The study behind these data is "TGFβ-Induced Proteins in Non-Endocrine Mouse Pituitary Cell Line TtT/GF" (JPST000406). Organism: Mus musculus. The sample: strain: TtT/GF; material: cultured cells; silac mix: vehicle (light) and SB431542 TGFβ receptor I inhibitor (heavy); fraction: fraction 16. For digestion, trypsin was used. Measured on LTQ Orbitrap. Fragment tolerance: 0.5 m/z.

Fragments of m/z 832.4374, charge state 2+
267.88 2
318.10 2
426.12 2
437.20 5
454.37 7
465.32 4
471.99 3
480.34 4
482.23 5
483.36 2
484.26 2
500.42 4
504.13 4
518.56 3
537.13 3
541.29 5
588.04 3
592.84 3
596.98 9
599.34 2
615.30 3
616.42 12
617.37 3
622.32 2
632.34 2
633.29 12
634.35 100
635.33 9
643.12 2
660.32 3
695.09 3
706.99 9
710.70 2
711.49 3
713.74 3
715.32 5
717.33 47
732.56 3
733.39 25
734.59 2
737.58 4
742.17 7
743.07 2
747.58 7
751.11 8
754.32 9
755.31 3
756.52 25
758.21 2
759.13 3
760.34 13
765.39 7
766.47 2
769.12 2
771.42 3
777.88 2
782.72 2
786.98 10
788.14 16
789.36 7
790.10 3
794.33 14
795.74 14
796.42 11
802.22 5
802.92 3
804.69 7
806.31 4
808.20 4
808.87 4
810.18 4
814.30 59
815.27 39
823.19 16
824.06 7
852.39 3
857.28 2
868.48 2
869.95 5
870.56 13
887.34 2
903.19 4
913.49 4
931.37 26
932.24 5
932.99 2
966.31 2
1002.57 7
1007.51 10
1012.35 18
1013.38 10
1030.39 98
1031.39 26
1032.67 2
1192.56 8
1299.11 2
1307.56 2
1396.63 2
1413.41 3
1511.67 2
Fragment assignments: 480.34 [y5], 537.13 [y6], 634.35 [y7], 733.39 [y8], 870.56 [y9], 1007.51 [y10], 1192.56 [y12], 596.98 [y12 2+], 754.32 [y15 2+], 794.33 [b8], 931.37 [b9], 1030.39 [b10], 706.99 [b15 2+], 1511.67 [b16], 756.52 [b16 2+], 913.49 [b9-H2O], 823.19 [precursor-H2O 2+], 635.33 [y7 13C], 932.24 [b9 13C], 1031.39 [b10 13C]
Best hit: VGSLDNAHHVPGGGNVK[+6.0201]
Confidence: confident
Mass error: +4.1 ppm
Cleavages seen: 10 of 16
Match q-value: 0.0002
From protein: Microtubule-associated protein 2 (Map2, P20357)
Neutral mass: 1662.860 Da
Order taken from the database: V1-G2, S3-D5, N6-A7, G13-N15